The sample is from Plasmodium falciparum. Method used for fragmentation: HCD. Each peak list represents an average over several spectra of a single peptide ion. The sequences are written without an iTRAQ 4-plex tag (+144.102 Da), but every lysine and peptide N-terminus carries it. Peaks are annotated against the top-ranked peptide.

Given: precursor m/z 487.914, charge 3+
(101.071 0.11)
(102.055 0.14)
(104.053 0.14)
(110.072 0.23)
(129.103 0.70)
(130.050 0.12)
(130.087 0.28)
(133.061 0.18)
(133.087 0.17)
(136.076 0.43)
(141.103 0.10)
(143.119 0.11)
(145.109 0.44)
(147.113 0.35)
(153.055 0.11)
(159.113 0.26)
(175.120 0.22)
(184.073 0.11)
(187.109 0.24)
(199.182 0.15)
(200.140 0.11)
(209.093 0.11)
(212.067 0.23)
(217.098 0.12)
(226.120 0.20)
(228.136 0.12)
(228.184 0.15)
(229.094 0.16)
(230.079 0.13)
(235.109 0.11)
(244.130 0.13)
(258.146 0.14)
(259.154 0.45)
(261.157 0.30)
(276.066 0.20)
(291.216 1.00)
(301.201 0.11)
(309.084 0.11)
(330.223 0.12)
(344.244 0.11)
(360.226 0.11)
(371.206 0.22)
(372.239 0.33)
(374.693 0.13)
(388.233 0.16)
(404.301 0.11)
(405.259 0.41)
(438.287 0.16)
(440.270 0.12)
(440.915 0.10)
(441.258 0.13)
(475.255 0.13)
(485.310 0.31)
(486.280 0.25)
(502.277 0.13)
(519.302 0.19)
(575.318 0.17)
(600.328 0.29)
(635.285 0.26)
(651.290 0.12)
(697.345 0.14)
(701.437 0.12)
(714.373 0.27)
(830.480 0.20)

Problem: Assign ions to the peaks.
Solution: 291.216 [y1], 405.259 [y2], 519.302 [y3], 374.693 [y5++], 372.239 [b2], 486.280 [b3], 600.328 [b4], 714.373 [b5], 388.233 [y2-NH3], 502.277 [y3-NH3], 697.345 [b5-NH3], 344.244 [a2], 145.109 [tag ion]

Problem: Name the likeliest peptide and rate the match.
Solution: LNNNNNDNNK (0.98)

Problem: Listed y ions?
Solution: y1, y2, y3 and y5.